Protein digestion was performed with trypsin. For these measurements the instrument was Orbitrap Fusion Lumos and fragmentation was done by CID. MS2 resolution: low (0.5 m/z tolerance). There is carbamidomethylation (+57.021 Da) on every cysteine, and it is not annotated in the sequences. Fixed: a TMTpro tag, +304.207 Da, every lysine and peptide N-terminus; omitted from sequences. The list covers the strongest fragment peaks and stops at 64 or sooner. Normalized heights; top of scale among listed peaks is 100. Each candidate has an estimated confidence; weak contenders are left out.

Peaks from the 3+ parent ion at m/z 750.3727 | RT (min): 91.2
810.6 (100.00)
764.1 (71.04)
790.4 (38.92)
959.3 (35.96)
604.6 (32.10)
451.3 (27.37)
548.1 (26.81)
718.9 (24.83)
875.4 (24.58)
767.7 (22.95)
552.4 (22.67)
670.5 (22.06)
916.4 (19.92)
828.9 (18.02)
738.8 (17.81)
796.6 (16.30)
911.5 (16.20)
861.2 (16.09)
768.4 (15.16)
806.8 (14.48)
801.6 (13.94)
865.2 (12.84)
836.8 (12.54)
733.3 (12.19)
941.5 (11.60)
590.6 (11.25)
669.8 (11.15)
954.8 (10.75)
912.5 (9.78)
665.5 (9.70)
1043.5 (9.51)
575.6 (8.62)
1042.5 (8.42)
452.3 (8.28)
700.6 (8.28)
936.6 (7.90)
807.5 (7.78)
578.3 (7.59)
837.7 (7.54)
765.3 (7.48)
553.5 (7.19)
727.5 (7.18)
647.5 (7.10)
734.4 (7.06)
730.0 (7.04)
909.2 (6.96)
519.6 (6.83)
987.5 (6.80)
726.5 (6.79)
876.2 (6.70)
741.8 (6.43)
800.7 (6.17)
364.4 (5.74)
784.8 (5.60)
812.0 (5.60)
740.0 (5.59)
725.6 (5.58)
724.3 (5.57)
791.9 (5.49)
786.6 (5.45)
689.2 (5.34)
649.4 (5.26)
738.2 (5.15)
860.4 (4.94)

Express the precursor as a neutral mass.
The value is 2248.096 Da, the product of (m/z − 1.00728) and 3.

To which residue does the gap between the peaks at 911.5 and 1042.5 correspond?
Taking the difference yields 131.0, in agreement with methionine (M), residue mass 131.0.

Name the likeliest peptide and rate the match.
GHEVFYGIMFDAGSTGTR, 0.99

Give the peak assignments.
649.4 is y7, 764.1 is y8, 911.5 is y9, 1042.5 is y10, 727.5 is b4, 364.4 is b4(2+), 548.1 is b7(2+), 604.6 is b8(2+), 669.8 is b9(2+), 836.8 is b12(2+), 865.2 is b13(2+), 959.3 is b15(2+), 987.5 is b16(2+), 765.3 is y8 isotope, 912.5 is y9 isotope

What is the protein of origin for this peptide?
Ectonucleoside triphosphate diphosphohydrolase 6 (Entpd6, Q9ER31), residues 69 to 86.